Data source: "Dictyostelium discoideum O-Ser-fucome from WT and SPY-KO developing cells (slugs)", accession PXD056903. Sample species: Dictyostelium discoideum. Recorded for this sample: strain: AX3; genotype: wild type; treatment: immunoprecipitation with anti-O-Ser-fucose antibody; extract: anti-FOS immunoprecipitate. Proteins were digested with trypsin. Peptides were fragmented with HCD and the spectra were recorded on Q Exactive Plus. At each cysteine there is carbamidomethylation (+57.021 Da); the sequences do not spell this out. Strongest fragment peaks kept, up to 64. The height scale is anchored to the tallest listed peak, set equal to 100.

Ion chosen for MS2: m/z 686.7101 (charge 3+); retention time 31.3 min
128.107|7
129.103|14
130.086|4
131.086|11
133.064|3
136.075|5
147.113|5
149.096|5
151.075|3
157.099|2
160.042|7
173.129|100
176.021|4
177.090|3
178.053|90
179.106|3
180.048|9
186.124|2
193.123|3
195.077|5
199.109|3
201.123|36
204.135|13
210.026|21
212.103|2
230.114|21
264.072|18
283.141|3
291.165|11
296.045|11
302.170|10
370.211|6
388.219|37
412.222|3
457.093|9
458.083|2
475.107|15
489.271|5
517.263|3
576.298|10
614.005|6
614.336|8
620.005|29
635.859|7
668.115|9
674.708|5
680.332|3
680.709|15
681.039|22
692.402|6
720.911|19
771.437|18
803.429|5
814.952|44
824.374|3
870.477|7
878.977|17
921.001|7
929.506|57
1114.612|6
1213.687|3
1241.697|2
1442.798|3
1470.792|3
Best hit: SITQSTGLRPTINISTPSGK
Certainty: very high, 99%
Molecular formula: C87H152N26O31; Precursor mass error: -1.6 ppm; Bonds covered: 15 of 19; Taxon: Dictyostelium discoideum; Precursor neutral mass: 2057.108 Da
Identified fragments: 129.103 y1-H2O, 130.086 y1-NH3, 147.113 y1, 173.129 a2, 186.124 y2-H2O, 199.109 PT internal, 201.123 b2, 204.135 y2, 212.103 TQ-H2O internal, 230.114 TQ internal, 291.165 y3, 302.170 b3, 370.211 y4-H2O, 388.219 y4, 412.222 b4-H2O, 489.271 y5, 517.263 b5, 576.298 y6, 620.005 y18^3+, 635.859 y12^2+, 680.709 prec-H2O^3+, 681.039 prec-NH3^3+, 692.402 y13^2+, 720.911 y14^2+, 771.437 y15^2+, 803.429 y8, 814.952 y16^2+, 870.477 y17-NH3^2+, 878.977 y17^2+, 921.001 y18-NH3^2+, 929.506 y18^2+, 1114.612 y11